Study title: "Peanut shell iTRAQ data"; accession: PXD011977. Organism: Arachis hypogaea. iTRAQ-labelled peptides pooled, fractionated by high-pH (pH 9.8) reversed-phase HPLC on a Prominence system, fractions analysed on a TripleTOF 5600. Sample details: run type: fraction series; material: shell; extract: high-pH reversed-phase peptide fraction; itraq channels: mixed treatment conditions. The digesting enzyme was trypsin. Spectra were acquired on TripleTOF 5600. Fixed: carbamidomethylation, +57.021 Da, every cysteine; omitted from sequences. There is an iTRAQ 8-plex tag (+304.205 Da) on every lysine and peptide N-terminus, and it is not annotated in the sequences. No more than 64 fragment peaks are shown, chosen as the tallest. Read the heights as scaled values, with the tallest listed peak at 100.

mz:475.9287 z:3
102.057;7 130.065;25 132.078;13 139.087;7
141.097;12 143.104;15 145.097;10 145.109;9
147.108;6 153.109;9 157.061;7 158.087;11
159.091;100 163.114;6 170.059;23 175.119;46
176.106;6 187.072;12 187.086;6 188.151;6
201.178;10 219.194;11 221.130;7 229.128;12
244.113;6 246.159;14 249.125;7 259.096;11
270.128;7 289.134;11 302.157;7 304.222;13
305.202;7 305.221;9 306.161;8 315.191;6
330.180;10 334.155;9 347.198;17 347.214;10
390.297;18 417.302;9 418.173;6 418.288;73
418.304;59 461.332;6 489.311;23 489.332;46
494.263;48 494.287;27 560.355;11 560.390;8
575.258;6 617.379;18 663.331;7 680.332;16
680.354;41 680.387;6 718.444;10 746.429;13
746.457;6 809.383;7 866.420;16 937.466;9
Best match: LAAGEWFTAR
Confidence: near certain, 99%
PTMs: only the fixed ones; Chemical formula: C59[13C]7H100N17[15N]O17; Monoisotopic mass: 1424.7719 Da; Mass error: -5.3 ppm; Share of listed intensity explained: 56%; Neutral mass: 1424.764 Da
Identified fragments:
102.06 → immonium E
158.09 → y1-17
159.09 → immonium W
175.12 → y1
187.07 → int. GE
221.13 → int. FT-28
229.13 → y2-17
246.16 → y2
249.13 → int. FT
306.16 → int. WF-28
330.18 → y3-17
334.16 → int. WF
347.20 → y3
390.30 → a1
418.30 → b1
461.33 → a2
489.33 → b2
494.26 → y4
560.36 → b3
617.38 → b4
663.33 → y5-17
680.35 → y5
718.44 → a5
746.43 → b5
809.38 → y6
866.42 → y7
937.47 → y8